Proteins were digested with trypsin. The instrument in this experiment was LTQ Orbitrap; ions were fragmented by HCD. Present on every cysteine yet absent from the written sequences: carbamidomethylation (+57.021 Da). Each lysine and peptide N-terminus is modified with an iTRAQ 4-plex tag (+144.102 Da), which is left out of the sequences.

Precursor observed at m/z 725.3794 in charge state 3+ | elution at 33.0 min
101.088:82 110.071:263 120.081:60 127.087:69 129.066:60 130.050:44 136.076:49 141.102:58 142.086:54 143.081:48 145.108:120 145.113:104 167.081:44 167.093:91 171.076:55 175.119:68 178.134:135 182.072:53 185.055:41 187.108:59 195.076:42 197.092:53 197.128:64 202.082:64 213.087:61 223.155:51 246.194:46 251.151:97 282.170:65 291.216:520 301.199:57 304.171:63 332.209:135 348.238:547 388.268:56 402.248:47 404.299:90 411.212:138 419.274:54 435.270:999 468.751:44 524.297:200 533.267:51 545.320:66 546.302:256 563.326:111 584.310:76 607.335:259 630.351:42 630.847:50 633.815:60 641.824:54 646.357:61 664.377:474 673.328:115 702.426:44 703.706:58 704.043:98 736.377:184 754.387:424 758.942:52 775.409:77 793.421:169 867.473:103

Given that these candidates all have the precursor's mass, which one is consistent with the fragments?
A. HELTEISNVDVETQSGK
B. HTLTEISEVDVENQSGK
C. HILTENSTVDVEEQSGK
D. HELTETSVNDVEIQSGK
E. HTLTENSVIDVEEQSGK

Candidate A: HELTEISNVDVETQSGK.

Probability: 99%
Assignments:
435.270: y3
348.238: y2
291.216: y1
664.377: y5
754.387: b5
110.071: Imm-H
607.335: b4-H2O
546.302: y4-NH3
524.297: b3
736.377: b5-H2O
793.421: y6
411.212: b2
563.326: y4
867.473: b6
584.310: b9++
545.320: y4-H2O
282.170: b1
202.082: internal SN
304.171: b4-H2O++
641.824: b10++
468.751: b7-H2O++